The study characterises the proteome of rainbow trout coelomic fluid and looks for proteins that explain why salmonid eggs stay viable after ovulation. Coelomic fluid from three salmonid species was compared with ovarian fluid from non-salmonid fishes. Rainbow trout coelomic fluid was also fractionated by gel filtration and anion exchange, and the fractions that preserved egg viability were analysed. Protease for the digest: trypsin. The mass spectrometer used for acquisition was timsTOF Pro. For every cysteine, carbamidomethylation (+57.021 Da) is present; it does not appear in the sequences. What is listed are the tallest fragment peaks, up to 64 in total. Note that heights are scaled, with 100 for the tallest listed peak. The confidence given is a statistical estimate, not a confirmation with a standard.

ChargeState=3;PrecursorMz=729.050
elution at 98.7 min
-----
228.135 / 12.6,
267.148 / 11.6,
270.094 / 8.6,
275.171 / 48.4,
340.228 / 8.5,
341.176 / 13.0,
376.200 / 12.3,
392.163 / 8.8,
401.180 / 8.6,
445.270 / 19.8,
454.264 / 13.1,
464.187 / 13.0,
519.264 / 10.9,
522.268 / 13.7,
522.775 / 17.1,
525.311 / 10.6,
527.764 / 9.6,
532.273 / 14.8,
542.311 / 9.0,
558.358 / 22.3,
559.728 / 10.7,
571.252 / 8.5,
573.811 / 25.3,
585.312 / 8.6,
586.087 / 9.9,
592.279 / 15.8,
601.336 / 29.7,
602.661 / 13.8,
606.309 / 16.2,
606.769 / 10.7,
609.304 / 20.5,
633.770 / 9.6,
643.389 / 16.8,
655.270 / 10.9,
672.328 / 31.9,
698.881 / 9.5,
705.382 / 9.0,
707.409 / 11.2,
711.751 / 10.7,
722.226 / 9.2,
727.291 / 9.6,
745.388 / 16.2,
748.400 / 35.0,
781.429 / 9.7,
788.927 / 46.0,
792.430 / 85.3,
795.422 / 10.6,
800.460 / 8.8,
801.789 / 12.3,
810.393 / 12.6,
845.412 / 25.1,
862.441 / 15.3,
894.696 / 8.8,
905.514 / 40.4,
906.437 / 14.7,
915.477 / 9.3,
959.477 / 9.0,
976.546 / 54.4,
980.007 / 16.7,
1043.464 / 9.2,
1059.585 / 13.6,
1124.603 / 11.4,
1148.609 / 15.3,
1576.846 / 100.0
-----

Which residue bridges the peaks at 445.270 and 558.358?
It works out to 113.088, which fits leucine or isoleucine (L/I) (residue mass 113.084).

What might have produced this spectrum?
{"NIFFSPVGISM[Oxidation]ALSM[Oxidation]LAVGAK": "firm, 99%"}

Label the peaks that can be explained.
228.135 is b2, 275.171 is y3, 445.270 is y5, 454.264 is internal PVGIS, 522.268 is b4, 558.358 is y6, 592.279 is b5-NH3, 609.304 is b5, 788.927 is y16^2, 792.430 is y8, 845.412 is b8-NH3, 862.441 is b8, 905.514 is y9, 976.546 is y10, 1059.585 is y11-CH4SO, 1576.846 is y16

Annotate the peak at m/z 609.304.
The signal at m/z 609.304 corresponds to b5, namely the first 5 residues (NIFFS), charge 1+.

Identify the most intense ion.
It is y16 at m/z 1576.846: the last 16 residues (PVGISMALSMLAVGAK), charge 1+.